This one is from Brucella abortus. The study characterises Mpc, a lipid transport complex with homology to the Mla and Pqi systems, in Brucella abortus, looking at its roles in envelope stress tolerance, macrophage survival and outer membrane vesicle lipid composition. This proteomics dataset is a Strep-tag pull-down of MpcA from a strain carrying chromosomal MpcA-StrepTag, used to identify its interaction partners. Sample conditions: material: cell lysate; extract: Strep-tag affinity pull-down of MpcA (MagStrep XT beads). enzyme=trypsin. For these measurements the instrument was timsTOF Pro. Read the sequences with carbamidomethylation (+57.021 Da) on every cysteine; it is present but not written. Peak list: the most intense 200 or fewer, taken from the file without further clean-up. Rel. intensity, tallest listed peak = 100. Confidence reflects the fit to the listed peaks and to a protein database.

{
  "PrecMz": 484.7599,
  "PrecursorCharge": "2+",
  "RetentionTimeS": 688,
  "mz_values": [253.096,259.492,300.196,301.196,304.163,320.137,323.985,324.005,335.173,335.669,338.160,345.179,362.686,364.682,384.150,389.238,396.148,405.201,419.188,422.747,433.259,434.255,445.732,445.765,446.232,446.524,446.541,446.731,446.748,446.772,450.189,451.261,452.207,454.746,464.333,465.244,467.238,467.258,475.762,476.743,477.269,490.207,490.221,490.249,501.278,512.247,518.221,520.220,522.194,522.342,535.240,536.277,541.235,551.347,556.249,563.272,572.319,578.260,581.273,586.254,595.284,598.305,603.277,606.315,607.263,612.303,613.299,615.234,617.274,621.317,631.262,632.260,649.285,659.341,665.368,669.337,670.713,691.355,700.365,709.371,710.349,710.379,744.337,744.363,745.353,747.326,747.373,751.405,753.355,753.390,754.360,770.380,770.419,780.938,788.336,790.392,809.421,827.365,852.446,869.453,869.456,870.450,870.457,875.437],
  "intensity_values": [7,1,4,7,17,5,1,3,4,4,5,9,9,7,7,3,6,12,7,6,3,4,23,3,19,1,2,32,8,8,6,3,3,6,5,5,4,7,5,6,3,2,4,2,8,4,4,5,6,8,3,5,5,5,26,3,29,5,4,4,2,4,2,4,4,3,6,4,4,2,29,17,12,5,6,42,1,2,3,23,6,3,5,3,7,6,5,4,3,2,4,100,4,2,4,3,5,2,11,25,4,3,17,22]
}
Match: VVTLHDER, probability 0.99
PTMs: none
Chemical formula: C41H69N13O14
Calculated mass: 967.5087 Da
Bond coverage: 6 of 7
Species: Brucella abortus
Neutral mass: 967.505 Da
Stretches of unproven order: E7-R8
Fragment ions:
ion	m/z
b3	300.196
y2	304.163
y5^2+	335.173
y3	419.188
p-H2O^2+	475.762
y4	556.249
b6	665.368
y5	669.337
y6-NH3	753.355
y6	770.380
y7	869.453
y7 M+1	870.450
y7 M+1	870.457